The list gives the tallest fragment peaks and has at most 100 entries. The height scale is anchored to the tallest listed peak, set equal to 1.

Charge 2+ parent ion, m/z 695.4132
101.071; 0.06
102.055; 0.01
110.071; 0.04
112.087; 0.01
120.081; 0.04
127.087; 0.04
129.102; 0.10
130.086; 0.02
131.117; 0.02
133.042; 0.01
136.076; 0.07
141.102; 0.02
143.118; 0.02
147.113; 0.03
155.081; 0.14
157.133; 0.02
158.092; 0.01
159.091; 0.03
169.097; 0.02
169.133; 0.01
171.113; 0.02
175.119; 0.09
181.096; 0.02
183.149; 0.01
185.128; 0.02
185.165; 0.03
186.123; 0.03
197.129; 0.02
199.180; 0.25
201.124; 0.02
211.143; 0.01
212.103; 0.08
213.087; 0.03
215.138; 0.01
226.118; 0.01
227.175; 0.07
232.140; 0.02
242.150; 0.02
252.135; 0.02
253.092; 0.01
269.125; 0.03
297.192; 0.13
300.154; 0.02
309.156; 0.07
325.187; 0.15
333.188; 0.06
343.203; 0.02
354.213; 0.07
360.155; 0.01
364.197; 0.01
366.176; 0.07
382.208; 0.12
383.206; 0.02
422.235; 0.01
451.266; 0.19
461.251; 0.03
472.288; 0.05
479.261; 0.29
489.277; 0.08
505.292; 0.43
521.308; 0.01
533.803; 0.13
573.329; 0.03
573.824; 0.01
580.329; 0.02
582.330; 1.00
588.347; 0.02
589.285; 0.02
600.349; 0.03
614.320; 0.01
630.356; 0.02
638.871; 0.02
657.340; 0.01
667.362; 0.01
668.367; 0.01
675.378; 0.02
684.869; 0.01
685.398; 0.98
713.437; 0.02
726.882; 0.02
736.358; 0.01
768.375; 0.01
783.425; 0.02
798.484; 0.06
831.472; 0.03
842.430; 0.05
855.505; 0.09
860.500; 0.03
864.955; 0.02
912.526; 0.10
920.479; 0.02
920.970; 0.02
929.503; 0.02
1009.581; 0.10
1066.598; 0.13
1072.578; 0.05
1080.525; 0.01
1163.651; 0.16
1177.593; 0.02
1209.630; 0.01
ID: IIPGPGGLPVGVTGR (prob. 99%)
Modifications: none | Precursor mass error: -1.5 ppm | Share of listed intensity explained: 73% | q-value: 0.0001 | Observed mass: 1388.812 Da
Fragment annotation: 175.119 = y1, 232.140 = y2, 333.188 = y3, 489.277 = y5, 588.347 = y6, 685.398 = y7, 343.203 = y7++, 798.484 = y8, 855.505 = y9, 912.526 = y10, 1009.581 = y11, 505.292 = y11++, 1066.598 = y12, 533.803 = y12++, 1163.651 = y13, 582.330 = y13++, 638.871 = y14++, 227.175 = b2, 158.092 = y1-NH3, 668.367 = y7-NH3, 573.329 = y13-H2O++, 630.356 = y14-NH3++, 199.180 = a2, 127.087 = internal PG-CO, 143.118 = internal GL-CO, 155.081 = internal PG, 169.133 = internal PV-CO, 171.113 = internal GL, 183.149 = internal IP-CO, 197.129 = internal PV, 201.124 = internal VT, 211.143 = internal IP, 212.103 = internal GPG, 252.135 = internal PGP, 269.125 = internal GPGG, 309.156 = internal PGPG, 325.187 = internal PGGL, 366.176 = internal PGPGG, 479.261 = internal PGPGGL, 521.308 = internal PGGLPV, 112.087 = Imm-R-NH3
Likely interfering peptide: LLQYIKDHPDFIQPVTR, 3+, precursor 695.05. Ions: 472.288 = y4, 600.349 = y5, 860.500 = y7, 1072.578 = y9, 1209.630 = y10

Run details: The sample was sourced from Moorella thermoacetica ATCC 39073. The sample: strain: ATCC 39073; material: spores; treatment: sporulation at 55 °C; medium: meat liver agar; extract: total spore protein extract. Peptides were produced with trypsin as the protease. MS/MS on Exactive Plus, fragmentation by HCD.